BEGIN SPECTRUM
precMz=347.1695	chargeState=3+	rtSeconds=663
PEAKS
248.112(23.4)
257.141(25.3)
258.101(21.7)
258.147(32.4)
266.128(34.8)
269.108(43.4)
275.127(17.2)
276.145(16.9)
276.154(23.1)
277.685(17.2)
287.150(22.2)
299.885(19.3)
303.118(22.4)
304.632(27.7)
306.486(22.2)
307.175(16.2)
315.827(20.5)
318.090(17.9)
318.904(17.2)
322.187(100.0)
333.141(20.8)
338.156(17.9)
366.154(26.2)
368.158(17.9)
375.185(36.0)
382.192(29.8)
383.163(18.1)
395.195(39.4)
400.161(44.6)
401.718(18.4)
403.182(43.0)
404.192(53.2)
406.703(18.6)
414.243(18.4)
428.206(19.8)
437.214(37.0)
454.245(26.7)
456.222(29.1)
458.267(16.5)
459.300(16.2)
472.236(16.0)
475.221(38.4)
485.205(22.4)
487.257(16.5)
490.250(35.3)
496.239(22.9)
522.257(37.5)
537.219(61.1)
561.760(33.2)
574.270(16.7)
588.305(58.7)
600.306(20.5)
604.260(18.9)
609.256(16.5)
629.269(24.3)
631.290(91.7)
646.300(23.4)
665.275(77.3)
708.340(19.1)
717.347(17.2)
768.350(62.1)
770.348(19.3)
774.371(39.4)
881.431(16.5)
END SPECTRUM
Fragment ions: 276.154: y2, 490.250: y4, 774.371: y6, 456.222: y7 2+, 266.128: b3, 403.182: b4, 665.275: b6, 333.141: b6 2+, 258.147: y2-H2O, 472.236: y4-H2O, 248.112: b3-H2O, 375.185: a4
Assignment: GAHHFDVEK
Estimated confidence: near certain
Formula: C46H66N14O14
Calculated mass: 1038.4883 Da
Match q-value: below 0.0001
Protein match: Peptidase T (pepT, A0ABY0LKM9)
Protein positions: 180-188
Likely interfering peptide: HPMHLHGHDFR (4+, m/z 346.67): 322.187: y2, 437.214: y3, 574.270: y4, 631.290: y5, 768.350: y6, 881.431: y7

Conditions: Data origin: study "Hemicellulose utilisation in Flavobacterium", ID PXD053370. Organism: Flavobacterium sp. F52. Sample details: strain: DSM2064 (UW101); material: whole cells; medium: minimal A medium with glucose. Digestion was done with trypsin. The mass spectrometer used for acquisition was Orbitrap Fusion.